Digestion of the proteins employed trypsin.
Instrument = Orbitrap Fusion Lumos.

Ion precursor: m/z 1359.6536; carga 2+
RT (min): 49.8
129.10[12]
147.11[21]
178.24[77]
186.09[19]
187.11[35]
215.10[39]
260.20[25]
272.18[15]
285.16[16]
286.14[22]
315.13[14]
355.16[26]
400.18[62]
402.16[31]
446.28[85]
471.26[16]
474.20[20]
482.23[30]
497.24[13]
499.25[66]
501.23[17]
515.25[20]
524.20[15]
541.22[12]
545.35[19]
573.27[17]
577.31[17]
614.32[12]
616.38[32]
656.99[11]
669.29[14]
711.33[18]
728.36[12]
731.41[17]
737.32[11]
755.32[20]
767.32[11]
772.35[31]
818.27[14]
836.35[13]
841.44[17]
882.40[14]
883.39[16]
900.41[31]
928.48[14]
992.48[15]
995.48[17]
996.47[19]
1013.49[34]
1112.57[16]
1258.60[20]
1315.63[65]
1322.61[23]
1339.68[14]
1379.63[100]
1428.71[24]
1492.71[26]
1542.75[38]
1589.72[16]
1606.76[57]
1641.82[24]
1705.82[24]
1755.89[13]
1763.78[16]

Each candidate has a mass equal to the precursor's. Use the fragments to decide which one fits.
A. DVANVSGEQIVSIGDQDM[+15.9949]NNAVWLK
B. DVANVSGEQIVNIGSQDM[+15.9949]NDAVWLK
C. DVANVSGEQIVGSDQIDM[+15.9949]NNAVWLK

Selected: B, DVANVSGEQIVNIGSQDM[+15.9949]NDAVWLK.

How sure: 0.99
Matched peaks: 129.10 is y1-H2O; 147.11 is y1; 186.09 is AN internal; 187.11 is a2; 215.10 is b2; 260.20 is y2; 285.16 is VAN internal; 286.14 is b3; 315.13 is GEQ internal; 400.18 is b4; 402.16 is SGEQ internal; 446.28 is y3; 471.26 is a5; 482.23 is b5-NH3; 499.25 is b5; 545.35 is y4; 616.38 is y5; 731.41 is y6; 755.32 is b8-NH3; 772.35 is b8; 882.40 is b9-H2O; 883.39 is b9-NH3; 900.41 is b9; 928.48 is y8-CH4SO; 992.48 is y8; 995.48 is b10-H2O; 996.47 is b10-NH3; 1013.49 is b10; 1112.57 is b11; 1258.60 is y11-CH4SO; 1315.63 is y12-CH4SO; 1322.61 is y11; 1339.68 is b13; 1379.63 is y12; 1428.71 is y13-CH4SO; 1492.71 is y13; 1542.75 is y14-CH4SO; 1589.72 is y14-NH3; 1606.76 is y14; 1641.82 is y15-CH4SO; 1705.82 is y15